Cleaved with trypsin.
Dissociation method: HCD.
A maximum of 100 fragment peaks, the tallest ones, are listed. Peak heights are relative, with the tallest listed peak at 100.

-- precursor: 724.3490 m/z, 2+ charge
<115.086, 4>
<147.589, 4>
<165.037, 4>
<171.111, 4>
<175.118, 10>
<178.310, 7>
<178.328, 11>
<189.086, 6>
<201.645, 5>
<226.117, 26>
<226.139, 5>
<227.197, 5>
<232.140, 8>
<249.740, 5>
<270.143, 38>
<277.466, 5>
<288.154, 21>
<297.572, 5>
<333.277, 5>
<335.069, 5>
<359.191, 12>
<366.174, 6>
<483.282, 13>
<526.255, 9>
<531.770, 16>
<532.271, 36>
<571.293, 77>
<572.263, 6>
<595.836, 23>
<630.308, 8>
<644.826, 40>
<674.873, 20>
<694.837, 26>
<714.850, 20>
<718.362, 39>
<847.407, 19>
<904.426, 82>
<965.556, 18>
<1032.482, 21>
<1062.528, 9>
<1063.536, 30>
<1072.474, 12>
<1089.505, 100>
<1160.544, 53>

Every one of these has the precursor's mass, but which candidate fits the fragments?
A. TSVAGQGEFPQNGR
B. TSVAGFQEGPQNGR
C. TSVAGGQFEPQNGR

A: TSVAGQGEFPQNGR.

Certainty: 0.99
Peak assignments: {"1089.505": "y10", "904.426": "y8", "571.293": "y5", "1160.544": "y11", "718.362": "y6", "270.143": "b3-H2O", "226.117": "int(PQ)", "1032.482": "y9", "288.154": "b3", "847.407": "y7", "359.191": "b4", "1072.474": "y10-NH3", "175.118": "y1", "526.255": "b6-H2O", "630.308": "y12++", "232.140": "y2", "189.086": "b2", "572.263": "y11-NH3++", "171.111": "int(VA)"}